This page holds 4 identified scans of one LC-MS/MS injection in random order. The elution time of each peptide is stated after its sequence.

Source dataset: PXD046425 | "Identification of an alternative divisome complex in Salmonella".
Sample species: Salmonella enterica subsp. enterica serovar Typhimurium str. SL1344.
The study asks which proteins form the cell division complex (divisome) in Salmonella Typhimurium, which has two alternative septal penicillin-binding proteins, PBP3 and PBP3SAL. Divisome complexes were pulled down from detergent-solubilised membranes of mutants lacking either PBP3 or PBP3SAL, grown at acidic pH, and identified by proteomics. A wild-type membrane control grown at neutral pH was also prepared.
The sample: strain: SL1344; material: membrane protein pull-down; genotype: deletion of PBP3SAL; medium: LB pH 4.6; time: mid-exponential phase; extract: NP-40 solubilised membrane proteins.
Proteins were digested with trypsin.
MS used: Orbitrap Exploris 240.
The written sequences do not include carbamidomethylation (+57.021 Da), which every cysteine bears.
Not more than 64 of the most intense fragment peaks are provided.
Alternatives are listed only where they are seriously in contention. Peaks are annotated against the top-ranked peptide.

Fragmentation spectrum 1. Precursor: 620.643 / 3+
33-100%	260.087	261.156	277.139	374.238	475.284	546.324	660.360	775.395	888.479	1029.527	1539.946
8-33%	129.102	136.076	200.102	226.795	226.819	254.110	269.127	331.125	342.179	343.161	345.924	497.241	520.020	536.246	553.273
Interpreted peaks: 261.156 (y2), 374.238 (y3), 475.284 (y4), 546.324 (y5), 660.360 (y6), 775.395 (y7), 888.479 (y8), 200.102 (b2), 342.179 (b4), 129.102 (y1-H2O), 254.110 (b3-NH3), 553.273 (b6-H2O), 260.087 (SGD internal), 331.125 (ASGD internal), 343.161 (LDN internal)
Proposed peptide: QAAAQTASGDALDNATLNK
Reliability: 99%
Retention time: 20.9 min

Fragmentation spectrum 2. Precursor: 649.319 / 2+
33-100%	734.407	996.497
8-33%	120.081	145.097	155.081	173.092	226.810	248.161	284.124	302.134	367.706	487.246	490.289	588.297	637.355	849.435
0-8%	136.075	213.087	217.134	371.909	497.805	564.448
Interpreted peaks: 248.161 (y2), 490.289 (y4), 637.355 (y5), 734.407 (y6), 367.706 (y6++), 849.435 (y7), 996.497 (y8), 173.092 (b2), 302.134 (b3), 155.081 (b2-H2O), 284.124 (b3-H2O), 145.097 (a2), 213.087 (DP internal), 588.297 (PFELT internal), 120.081 (imm. F)
Proposed peptide: ATEFDPFELTK
Reliability: 99%
Retention time: 33.5 min

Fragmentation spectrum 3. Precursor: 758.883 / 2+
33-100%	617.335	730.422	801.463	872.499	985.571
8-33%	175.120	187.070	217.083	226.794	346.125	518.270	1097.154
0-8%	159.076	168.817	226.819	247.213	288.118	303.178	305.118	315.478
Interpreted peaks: 175.120 (y1), 303.178 (y2), 518.270 (y4), 617.335 (y5), 730.422 (y6), 801.463 (y7), 872.499 (y8), 985.571 (y9), 187.070 (b2), 288.118 (b3), 159.076 (a2), 217.083 (TD internal), 346.125 (ETD internal)
Proposed peptide: GETDELAALVSQQR
Reliability: 99%
Retention time: 30.5 min

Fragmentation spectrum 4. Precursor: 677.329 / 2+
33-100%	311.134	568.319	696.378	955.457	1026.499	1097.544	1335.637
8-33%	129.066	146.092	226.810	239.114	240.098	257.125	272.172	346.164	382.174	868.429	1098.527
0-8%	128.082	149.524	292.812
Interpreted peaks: 272.172 (y2), 568.319 (y5), 696.378 (y6), 868.429 (y8), 955.457 (y9), 1026.499 (y10), 1097.544 (y11), 257.125 (b2), 239.114 (b2-H2O), 240.098 (b2-NH3), 311.134 (b3-NH3), 382.174 (b4-NH3)
Proposed peptide: QQAASGDQPAQPR
Reliability: 99%
Retention time: 10.9 min